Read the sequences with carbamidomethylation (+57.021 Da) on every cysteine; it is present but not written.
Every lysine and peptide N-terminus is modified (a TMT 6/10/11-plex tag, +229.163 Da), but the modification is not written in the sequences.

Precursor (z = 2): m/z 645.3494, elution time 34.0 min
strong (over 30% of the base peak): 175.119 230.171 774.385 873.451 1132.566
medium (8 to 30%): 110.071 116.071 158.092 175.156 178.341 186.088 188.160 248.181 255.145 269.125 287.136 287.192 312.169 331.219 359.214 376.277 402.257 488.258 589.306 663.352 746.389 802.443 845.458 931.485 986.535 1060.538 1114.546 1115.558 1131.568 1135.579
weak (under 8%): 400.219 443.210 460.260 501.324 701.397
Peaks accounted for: 175.119 (y1 +R); 701.397 (y6); 802.443 (y7 +T); 931.485 (y8 +E); 359.214 (b1 +E); 488.258 (b2 +E); 589.306 (b3 +T); 774.385 (b5 +GQ); 873.451 (b6 +V); 986.535 (b7 +L); 158.092 (y1-NH3); 287.136 (y2-NH3); 400.219 (y3-NH3); 331.219 (a1); 460.260 (a2); 746.389 (a5); 845.458 (a6); 186.088 (int GQ); 230.171 (whole tag)
Putative peptide: EETGQVLER
Probability correct: 0.99
Mods: only the fixed ones
Elemental formula: C51[13C]4H93N14[15N]O20
Bonds covered: 7 of 8
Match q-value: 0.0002
Protein match: Cell surface glycoprotein MUC18 (MCAM, P43121)
Residues: 380-388
Taxon: Homo sapiens
Neutral mass: 1288.684 Da
Residues the ladder does not order: G4-Q5

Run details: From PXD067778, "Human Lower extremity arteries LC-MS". Sample source (organism): Homo sapiens. The study screens proteins in lower extremity arteries from patients with type 2 diabetes and from non-diabetic controls to find therapeutic targets for diabetic vascular complications. Three diabetic and three control artery samples, obtained at amputation, were labelled with a 6-plex TMT and measured together in repeated injections. Sample details: material: lower extremity artery. Proteins were subjected to digestion with trypsin. Instrument: TripleTOF 5600 (fragmentation by HCD).